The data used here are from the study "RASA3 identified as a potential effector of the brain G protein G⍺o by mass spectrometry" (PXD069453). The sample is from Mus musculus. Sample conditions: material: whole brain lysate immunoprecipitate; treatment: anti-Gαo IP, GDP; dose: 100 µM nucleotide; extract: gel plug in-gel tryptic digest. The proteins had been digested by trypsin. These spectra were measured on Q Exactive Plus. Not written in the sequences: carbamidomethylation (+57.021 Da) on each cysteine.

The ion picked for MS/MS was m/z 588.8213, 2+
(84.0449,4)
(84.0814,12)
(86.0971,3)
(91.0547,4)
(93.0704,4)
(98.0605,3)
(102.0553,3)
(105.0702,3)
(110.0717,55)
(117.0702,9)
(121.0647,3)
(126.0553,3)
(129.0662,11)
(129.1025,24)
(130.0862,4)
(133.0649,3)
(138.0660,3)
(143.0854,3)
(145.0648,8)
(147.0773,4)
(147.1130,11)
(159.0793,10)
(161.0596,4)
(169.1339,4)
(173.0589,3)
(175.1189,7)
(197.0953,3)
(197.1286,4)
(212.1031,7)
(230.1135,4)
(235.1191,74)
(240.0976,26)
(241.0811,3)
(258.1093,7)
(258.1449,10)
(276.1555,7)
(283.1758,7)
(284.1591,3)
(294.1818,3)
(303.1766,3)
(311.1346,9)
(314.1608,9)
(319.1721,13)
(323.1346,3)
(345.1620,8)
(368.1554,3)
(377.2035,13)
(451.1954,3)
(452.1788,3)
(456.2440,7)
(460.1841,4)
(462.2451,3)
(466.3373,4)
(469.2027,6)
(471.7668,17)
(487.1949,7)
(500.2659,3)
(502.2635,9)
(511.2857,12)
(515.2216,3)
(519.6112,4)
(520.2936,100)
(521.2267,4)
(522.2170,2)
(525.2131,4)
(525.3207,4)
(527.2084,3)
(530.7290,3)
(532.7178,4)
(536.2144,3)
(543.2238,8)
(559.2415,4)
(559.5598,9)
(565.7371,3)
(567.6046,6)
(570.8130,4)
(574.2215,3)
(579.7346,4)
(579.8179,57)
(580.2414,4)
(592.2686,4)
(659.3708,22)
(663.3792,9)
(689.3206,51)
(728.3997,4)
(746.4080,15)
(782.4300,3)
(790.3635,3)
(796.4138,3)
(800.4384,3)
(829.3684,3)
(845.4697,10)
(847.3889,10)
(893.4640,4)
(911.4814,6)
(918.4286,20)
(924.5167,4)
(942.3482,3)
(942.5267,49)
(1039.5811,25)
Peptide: HPPVSPGKTEK (confidence 99%)
Modified residues: none
Formula: C52H85N15O16
Calculated monoisotopic mass: 1175.6299 Da
Mass error: -1.5 ppm
Backbone bonds with an ion: 8 of 10
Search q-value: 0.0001
Source protein: Ankyrin-2 (Ank2, Q8C8R3)
Organism: Mus musculus
Observed mass: 1175.628 Da
Residues whose order the peaks leave open: P6-K8
Peaks accounted for: imm E-H2O at 84.0449 | imm K-NH3 at 84.0814 | imm E at 102.0553 | imm H at 110.0717 | y1-H2O at 129.1025 | y1-NH3 at 130.0862 | y1 at 147.1130 | internal PV-CO at 169.1339 | internal PV at 197.1286 | b2 at 235.1191 | y2-H2O at 258.1449 | y2 at 276.1555 | internal PGK at 283.1758 | internal PVS at 284.1591 | internal PPV at 294.1818 | b3-H2O at 314.1608 | y3 at 377.2035 | y9++ at 471.7668 | b5-H2O at 500.2659 | y10-H2O++ at 511.2857 | y10++ at 520.2936 | parent-H2O++ at 579.8179 | y6 at 659.3708 | y7-H2O at 728.3997 | y7 at 746.4080 | b8-H2O at 782.4300 | b8 at 800.4384 | y8 at 845.4697 | y9-H2O at 924.5167 | y9 at 942.5267 | y10 at 1039.5811